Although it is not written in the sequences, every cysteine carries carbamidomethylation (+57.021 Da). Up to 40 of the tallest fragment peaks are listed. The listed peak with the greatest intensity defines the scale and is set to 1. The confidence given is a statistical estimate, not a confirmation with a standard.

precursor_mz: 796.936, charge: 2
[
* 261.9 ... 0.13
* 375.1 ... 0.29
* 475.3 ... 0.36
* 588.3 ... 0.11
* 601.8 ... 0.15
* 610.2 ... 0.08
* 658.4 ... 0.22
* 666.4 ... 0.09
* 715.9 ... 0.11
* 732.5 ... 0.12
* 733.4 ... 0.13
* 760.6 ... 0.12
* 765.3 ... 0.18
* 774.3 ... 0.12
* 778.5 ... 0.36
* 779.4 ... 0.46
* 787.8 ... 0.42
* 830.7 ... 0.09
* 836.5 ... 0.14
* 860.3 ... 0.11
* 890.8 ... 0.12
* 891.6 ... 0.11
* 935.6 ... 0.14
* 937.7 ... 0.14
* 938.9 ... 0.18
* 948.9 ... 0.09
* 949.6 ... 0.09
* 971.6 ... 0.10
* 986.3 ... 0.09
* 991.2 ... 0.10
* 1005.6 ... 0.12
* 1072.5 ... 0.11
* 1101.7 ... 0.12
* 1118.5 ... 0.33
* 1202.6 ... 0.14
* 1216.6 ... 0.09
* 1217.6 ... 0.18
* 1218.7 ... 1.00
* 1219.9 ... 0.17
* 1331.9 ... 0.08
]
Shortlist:
1. M[Oxidation]NLPGEVTFLPLNK[Label:2H(4)] | high
PTMs: oxidation on M1 and a SILAC label on K14; Elemental formula: C72H113[2H]4N17O21S; Calculated monoisotopic mass: 1591.8582 Da; Matched intensity: 46%; Bond coverage: 6 of 13; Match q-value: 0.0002; Taxon: Homo sapiens; Measured neutral mass: 1591.857 Da; Stretches of unproven order: M1-N2, P4-E6, T8-F9, P11-K14
Matched peaks:
475.3  y4+
588.3  y5+
836.5  y7+
935.6  y8+
1218.7  y11+
1331.9  y12+
666.4  y12++
261.9  b2+
375.1  b3+
658.4  b6+
1118.5  b10+
787.8  prec-H2O++

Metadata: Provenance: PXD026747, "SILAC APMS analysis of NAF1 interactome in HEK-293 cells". Source species: Homo sapiens. Sample details: strain: Flp-In T-REx 293; material: cells; time: 3 h induction. Protease for the digest: trypsin. Spectra from LTQ Orbitrap Elite. The fragment scans are low resolution (about ±0.5 m/z).